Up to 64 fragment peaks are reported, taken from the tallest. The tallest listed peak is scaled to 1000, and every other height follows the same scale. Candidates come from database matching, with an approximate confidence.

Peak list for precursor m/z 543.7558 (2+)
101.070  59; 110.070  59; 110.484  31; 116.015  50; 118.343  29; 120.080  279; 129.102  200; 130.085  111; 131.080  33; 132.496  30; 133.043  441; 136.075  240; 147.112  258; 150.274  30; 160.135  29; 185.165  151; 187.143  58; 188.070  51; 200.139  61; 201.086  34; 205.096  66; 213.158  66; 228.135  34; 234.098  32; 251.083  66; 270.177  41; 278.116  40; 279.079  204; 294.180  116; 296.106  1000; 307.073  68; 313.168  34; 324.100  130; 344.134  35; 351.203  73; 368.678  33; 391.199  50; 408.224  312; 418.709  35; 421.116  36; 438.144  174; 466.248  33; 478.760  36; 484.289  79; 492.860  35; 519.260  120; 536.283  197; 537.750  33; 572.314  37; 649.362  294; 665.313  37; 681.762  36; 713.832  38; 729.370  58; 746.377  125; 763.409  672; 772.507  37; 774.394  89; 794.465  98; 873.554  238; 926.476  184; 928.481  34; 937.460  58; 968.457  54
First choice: C(cam)YNLQGGFK [confident]
Elemental formula: C48H71N13O14S; Calculated monoisotopic mass: 1085.4964 Da; Bond coverage: 8 of 8; Taxon: Homo sapiens; Residues whose order the peaks leave open: none
Marked peaks: a2 296.106 | y7 763.409 | a1 133.043 | y4 408.224 | y6 649.362 | F immonium 120.080 | y1 147.112 | Y immonium 136.075 | y1-H2O 129.102 | y5 536.283 | y8 926.476 | b3 438.144 | b2 324.100 | y7-NH3 746.377 | y5-NH3 519.260 | y2 294.180 | y1-NH3 130.085 | y3 351.203 | int GF 205.096 | int NL-CO 200.139 | Q immonium 101.070 | y4-NH3 391.199 | b3-NH3 421.116 | int NL 228.135

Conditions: The material is from Homo sapiens. Acquired with HCD fragmentation.